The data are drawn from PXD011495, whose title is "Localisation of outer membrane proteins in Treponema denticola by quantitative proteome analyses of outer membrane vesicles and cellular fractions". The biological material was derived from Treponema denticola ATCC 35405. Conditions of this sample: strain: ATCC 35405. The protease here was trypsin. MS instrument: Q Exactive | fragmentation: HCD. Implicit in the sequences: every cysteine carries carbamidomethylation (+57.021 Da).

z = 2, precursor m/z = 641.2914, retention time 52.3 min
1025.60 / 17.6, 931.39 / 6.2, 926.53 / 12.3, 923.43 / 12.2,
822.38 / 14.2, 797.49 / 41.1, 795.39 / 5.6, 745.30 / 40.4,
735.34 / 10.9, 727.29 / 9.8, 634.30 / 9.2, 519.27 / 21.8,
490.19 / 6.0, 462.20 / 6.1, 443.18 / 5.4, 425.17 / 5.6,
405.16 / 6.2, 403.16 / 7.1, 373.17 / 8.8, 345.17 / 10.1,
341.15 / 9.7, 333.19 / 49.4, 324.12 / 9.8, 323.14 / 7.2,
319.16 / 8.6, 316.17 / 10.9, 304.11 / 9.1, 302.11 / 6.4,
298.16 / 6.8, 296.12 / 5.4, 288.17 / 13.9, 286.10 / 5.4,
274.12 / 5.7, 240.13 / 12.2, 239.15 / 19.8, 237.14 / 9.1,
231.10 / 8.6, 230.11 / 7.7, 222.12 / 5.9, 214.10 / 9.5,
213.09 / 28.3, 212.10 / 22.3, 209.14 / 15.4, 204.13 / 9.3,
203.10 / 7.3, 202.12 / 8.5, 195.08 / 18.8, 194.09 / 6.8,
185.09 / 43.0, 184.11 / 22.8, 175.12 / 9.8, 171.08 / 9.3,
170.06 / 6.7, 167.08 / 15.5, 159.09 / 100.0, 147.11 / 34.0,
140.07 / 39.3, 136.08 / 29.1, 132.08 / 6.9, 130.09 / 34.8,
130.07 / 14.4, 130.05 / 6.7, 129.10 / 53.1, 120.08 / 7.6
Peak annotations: 129.10 = y1-H2O | 130.09 = y1-NH3 | 147.11 = y1 | 159.09 = imm W | 202.12 = a2 | 203.10 = int(TE-CO) | 212.10 = b2-H2O | 213.09 = b2-NH3 | 230.11 = b2 | 231.10 = int(TE) | 274.12 = int(DW-CO) | 286.10 = int(STD-H2O) | 302.11 = int(DW) | 304.11 = int(STD) | 316.17 = y2-NH3 | 333.19 = y2 | 341.15 = b3-H2O | 345.17 = int(WW-CO) | 373.17 = int(WW) | 403.16 = int(TDW) | 405.16 = int(TSTD) | 443.18 = b4-NH3 | 490.19 = int(STDW) | 519.27 = y3 | 634.30 = y4 | 735.34 = y5 | 745.30 = b7-H2O | 822.38 = y6 | 923.43 = y7 | 931.39 = b8-H2O
Top hit: QTETSTDWWK
Est. probability: 99%
Lower-ranked matches: none close
Mods: none; Error: +0.7 ppm; Bond coverage: 8 of 9; Measured neutral mass: 1280.568 Da; Residues whose order the peaks leave open: Q1-T2